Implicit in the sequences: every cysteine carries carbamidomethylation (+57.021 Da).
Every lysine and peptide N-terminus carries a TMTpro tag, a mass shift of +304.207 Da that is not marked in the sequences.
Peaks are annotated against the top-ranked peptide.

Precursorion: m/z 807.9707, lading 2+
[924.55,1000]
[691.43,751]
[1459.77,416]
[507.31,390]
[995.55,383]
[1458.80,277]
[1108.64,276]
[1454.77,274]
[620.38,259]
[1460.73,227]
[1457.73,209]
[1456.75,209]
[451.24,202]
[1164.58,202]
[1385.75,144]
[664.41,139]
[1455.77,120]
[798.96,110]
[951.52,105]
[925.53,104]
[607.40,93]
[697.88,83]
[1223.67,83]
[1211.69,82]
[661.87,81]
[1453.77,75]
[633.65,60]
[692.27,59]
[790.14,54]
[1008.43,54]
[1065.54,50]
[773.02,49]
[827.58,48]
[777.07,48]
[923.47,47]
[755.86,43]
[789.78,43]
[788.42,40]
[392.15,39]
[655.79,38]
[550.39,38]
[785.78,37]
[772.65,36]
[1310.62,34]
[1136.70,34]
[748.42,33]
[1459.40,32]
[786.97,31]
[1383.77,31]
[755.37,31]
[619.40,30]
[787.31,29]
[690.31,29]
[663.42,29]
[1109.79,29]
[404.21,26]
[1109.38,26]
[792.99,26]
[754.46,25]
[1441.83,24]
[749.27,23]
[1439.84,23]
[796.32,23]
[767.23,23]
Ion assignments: [(392.15, "b1"), (451.24, "y1"), (507.31, "b2"), (550.39, "y2"), (607.40, "y3"), (620.38, "b3"), (663.42, "a4"), (664.41, "y4"), (691.43, "b4"), (692.27, "b4 isotope"), (788.42, "b5"), (798.96, "parent-H2O(2+)"), (827.58, "y5"), (923.47, "a6"), (924.55, "y6"), (925.53, "y6 isotope"), (951.52, "b6"), (995.55, "y7"), (1008.43, "b7"), (1065.54, "b8"), (1108.64, "y8"), (1136.70, "a9"), (1164.58, "b9"), (1223.67, "y9")]
Sequence: SDIAPYGGVK (confidence 0.99)
PTMs: only the fixed ones; Molecular formula: C61[13C]14H121N13[15N]4O21; Calculated mass: 1613.9274 Da; Mass error: -0.3 ppm; Source protein: Aldehyde dehydrogenase (KY5_0939c, A0A291Q385); Protein's organism: Streptomyces formicae; Neutral mass: 1613.927 Da

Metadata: The specimen is from Streptomyces formicae. Recorded for this sample: material: whole-cell biomass; medium: SFM agar; time: 5 days growth. The digestion used trypsin. Tandem mass spectra were obtained on Orbitrap Eclipse by means of CID fragmentation. Low-resolution MS/MS; allow 0.5 m/z on fragment masses.